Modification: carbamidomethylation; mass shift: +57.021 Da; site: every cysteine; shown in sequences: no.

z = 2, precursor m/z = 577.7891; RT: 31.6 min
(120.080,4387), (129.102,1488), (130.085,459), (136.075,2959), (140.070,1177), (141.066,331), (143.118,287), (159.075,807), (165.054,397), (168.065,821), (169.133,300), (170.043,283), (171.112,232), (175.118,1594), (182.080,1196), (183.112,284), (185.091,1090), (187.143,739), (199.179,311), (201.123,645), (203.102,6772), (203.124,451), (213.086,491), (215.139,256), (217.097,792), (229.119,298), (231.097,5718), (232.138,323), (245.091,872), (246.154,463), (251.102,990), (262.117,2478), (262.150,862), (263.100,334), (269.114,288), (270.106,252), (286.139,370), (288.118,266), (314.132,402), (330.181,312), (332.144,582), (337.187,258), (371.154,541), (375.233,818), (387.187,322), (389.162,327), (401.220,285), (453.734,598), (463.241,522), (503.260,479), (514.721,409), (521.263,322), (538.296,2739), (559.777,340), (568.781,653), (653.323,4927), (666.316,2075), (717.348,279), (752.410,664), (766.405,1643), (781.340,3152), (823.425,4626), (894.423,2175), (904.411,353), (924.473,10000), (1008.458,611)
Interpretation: TETGIDYLSR
Conf.: 99%
Formula: C49H79N13O19
Calculated mass: 1153.5615 Da
Precursor mass error: +1.8 ppm
Share of listed intensity explained: 61%
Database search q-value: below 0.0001
Protein: RRM domain-containing protein (sup-46, Q9XVS2)
Position in protein: 133-142
Taxon: Caenorhabditis elegans
Precursor neutral mass: 1153.564 Da
Fragment annotation: 175.12 -> y1; 262.15 -> y2; 375.23 -> y3; 538.30 -> y4; 653.32 -> y5; 766.41 -> y6; 823.43 -> y7; 924.47 -> y8; 231.10 -> b2; 332.14 -> b3; 389.16 -> b4; 521.26 -> y4-NH3; 453.73 -> y8-H2O++; 213.09 -> b2-H2O; 314.13 -> b3-H2O; 371.15 -> b4-H2O; 203.10 -> a2; 568.78 -> p-H2O++; 141.07 -> internal-TG-H2O; 143.12 -> internal-GI-CO; 159.08 -> internal-TG; 171.11 -> internal-GI; 183.11 -> internal-LS-H2O; 201.12 -> internal-LS; 229.12 -> internal-ID; 270.11 -> internal-ETG-H2O; 286.14 -> internal-GID; 288.12 -> internal-ETG; 387.19 -> internal-TGID; 136.08 -> imm(Y)

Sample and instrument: Material from Caenorhabditis elegans was analysed. Conditions of this sample: material: embryos; treatment: heat stress (26 °C); extract: GFP-Trap immunoprecipitation. Peptides were produced with trypsin as the protease. MS/MS on Orbitrap Exploris 480, fragmentation by HCD.